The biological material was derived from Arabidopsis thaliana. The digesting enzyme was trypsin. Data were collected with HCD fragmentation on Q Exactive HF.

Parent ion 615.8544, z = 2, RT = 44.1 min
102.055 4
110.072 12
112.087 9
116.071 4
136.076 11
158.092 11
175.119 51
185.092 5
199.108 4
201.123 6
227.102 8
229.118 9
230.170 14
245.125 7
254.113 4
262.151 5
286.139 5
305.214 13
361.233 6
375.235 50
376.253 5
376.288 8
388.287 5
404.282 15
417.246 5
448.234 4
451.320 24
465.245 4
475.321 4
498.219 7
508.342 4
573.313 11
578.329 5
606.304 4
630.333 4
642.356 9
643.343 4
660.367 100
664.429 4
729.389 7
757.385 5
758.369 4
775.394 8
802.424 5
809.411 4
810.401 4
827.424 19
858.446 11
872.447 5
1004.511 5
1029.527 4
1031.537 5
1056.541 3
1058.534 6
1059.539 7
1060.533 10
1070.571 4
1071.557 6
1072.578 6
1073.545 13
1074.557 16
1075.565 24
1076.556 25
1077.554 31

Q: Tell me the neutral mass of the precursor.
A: Result 1229.694 Da; calc: (m/z − 1.00728) × 2.

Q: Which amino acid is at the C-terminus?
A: R = arginine.

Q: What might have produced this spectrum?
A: [TMTpro]-VPSPELER
Probability: 0.90

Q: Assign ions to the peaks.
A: y1 175.12, y3 417.25, y5 643.34, y7 827.42, b1 404.28, y1-NH3 158.09, y7-H2O 809.41, y7-NH3 810.40, a1 376.29, immonium E 102.06, immonium R-NH3 112.09, cleaved tag 305.21

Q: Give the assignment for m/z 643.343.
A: What appears at m/z 643.343 is y5, namely the last 5 residues (PELER), charge 1+.